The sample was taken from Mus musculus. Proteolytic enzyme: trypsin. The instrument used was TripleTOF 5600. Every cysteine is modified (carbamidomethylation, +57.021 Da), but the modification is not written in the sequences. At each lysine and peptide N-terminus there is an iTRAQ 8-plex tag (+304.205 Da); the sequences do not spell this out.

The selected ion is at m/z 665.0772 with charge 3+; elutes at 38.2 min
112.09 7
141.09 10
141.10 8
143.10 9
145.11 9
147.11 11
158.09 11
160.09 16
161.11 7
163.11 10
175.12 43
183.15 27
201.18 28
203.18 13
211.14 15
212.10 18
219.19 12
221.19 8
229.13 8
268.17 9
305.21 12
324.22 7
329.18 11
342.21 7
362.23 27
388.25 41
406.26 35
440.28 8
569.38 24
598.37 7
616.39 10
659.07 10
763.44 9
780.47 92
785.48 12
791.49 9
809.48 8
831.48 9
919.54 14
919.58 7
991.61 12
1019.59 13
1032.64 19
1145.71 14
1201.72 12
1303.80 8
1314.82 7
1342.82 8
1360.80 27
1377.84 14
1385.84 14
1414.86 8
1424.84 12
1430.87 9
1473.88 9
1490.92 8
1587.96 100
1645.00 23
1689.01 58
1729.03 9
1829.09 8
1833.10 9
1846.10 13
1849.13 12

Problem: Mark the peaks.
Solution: y1 +R = 175.12, y5 = 569.38, y6 2+ +N = 342.21, y7 +P = 780.47, y13 = 1377.84, y14 +L = 1490.92, y15 +P = 1587.96, b1 +T = 406.26, b3 +PL = 616.39, b6 +GSA = 831.48, b11 = 1424.84, y1-NH3 = 158.09, y2-NH3 = 229.13, y7-NH3 = 763.44, y8-NH3 = 919.54, y9-NH3 = 1032.64, y10-NH3 = 1145.71, y12-NH3 = 1303.80, y13-NH3 = 1360.80, y14-NH3 = 1473.88, y15-H2O 2+ = 785.48, b9-H2O 2+ = 598.37, b13-NH3 2+ = 809.48, parent-H2O 3+ = 659.07, int PL-CO = 183.15, int PL = 211.14, int PN = 212.10, tag ion = 305.21

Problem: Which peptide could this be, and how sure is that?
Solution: TPLGSALLRPNPILAR, probability 99%

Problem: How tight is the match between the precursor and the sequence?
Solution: The calculated value is m/z 665.0790, and the resulting error is -2.7 ppm.

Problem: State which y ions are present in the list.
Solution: y1, y5, y6, y7, y13, y14 and y15.

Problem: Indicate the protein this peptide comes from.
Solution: NF-kappa-B inhibitor beta (Nfkbib, Q60778), residues 276 to 291.

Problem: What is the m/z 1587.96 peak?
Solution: m/z: 1587.96 | Ion: y15 | Description: the last 15 residues (PLGSALLRPNPILAR), charge 1+